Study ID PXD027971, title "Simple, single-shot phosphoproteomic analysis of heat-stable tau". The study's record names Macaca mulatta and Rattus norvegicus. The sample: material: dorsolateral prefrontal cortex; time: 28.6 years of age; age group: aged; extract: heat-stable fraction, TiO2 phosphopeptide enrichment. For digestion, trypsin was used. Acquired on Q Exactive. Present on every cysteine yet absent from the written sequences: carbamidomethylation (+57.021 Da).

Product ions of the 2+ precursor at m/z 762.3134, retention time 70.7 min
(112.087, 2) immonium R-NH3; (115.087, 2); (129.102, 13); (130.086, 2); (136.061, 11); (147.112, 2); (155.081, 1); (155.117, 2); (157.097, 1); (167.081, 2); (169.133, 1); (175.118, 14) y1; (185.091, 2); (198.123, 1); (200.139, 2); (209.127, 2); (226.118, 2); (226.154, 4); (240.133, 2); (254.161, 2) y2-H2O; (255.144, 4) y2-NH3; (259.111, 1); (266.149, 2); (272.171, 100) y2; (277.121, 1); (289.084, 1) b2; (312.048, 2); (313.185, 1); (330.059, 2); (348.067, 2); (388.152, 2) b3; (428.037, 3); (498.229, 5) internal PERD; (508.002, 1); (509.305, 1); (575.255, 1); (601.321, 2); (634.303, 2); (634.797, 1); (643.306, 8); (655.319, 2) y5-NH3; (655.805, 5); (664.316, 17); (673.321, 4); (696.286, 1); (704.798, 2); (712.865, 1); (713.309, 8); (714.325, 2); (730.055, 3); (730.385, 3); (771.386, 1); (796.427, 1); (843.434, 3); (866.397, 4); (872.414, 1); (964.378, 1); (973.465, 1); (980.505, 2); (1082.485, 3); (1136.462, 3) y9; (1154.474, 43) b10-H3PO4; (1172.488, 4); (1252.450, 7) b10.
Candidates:
1) (+42.01)-MDVAES(+79.97)PERDPR 0.90
Mods: acetylation on the N-terminus and phosphorylation on S6 | Chemical formula: C58H95N18O26PS | Monoisotopic mass: 1522.6123 Da | Mass error: -0.1 ppm | Matched intensity: 55% | Precursor neutral mass: 1522.612 Da | Residues whose order the peaks leave open: M1-D2, A4-D10